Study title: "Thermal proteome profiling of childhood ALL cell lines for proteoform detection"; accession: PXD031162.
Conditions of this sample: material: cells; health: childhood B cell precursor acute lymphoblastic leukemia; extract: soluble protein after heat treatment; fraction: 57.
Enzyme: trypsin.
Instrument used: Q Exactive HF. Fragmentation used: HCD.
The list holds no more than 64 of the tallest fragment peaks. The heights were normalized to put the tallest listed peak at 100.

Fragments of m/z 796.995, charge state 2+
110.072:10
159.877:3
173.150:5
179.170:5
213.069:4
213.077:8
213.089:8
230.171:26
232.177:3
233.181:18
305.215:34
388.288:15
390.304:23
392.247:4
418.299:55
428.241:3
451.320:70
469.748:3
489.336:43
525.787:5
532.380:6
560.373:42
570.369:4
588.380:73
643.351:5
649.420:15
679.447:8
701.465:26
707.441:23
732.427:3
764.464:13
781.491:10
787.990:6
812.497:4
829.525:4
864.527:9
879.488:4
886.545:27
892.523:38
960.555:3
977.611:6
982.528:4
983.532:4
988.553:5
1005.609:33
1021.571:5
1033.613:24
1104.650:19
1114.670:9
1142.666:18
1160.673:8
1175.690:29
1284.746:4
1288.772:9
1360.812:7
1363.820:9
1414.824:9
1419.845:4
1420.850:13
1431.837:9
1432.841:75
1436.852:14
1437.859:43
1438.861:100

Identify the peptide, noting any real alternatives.
(tmtpro)-LAAFGQLHK(tmtpro)
Match confidence: high, 99%

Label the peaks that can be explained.
451.320 is y1, 588.380 is y2, 701.465 is y3, 829.525 is y4, 886.545 is y5, 1033.613 is y6, 1104.650 is y7, 1175.690 is y8, 418.299 is b1, 489.336 is b2, 560.373 is b3, 707.441 is b4, 764.464 is b5, 892.523 is b6, 1005.609 is b7, 1142.666 is b8, 570.369 is y2-H2O, 812.497 is y4-NH3, 390.304 is a1, 532.380 is a3, 679.447 is a4, 864.527 is a6, 977.611 is a7, 1114.670 is a8, 787.990 is precursor-H2O²⁺, 110.072 is imm(H), 305.215 is cleaved tag

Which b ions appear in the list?
b1, b2, b3, b4, b5, b6, b7 and b8.